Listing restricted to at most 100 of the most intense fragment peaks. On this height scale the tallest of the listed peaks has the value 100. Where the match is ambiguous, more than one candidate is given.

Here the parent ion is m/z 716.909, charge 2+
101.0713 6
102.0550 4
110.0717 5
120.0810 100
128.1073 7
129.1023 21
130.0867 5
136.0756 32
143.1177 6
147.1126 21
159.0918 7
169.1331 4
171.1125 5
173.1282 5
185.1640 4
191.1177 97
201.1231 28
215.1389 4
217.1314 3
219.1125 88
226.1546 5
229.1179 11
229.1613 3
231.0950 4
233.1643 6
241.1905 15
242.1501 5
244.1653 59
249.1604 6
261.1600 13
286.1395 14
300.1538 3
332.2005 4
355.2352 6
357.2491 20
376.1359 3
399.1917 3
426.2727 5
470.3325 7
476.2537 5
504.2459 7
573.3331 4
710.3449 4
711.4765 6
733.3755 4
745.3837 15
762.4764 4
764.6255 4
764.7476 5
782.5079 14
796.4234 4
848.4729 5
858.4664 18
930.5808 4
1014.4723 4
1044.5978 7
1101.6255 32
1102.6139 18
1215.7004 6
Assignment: AFLGDFALQLLPK - confident, 99%
Matched intensity: 69%
Bond coverage: 10 of 12
From protein: E3 ubiquitin-protein ligase SHPRH (Shprh, Q7TPQ3)
Protein's organism: Mus musculus
Neutral mass: 1431.803 Da
Order taken from the database: A1-F2, L8-Q9
Marked peaks: 101.0713 imm Q | 120.0810 imm F | 129.1023 y1-H2O | 130.0867 y1-NH3 | 143.1177 internal-LG-CO | 147.1126 y1 | 171.1125 internal-LG | 191.1177 a2 | 219.1125 b2 | 226.1546 y2-H2O | 233.1643 internal-FL-CO | 242.1501 internal-LQ | 244.1653 y2 | 261.1600 internal-FL | 286.1395 internal-LGD | 332.2005 b3 | 355.2352 internal-LQL | 357.2491 y3 | 426.2727 internal-ALQL | 470.3325 y4 | 504.2459 b5 | 711.4765 y6 | 782.5079 y7 | 1044.5978 y9 | 1101.6255 y10

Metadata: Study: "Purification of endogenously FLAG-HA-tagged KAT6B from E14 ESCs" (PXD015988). Species of origin: Mus musculus. Conditions of this sample: strain: E14 embryonic stem cells; material: nuclear extract; genotype: endogenous N-terminal FLAG-HA-tagged Kat6b; treatment: FLAG affinity purification, bait KAT6B; extract: anti-FLAG pull-down eluate, in-gel trypsin digest. For digestion, trypsin was used. The mass spectrometer used was Orbitrap Fusion Lumos, with HCD as the fragmentation method.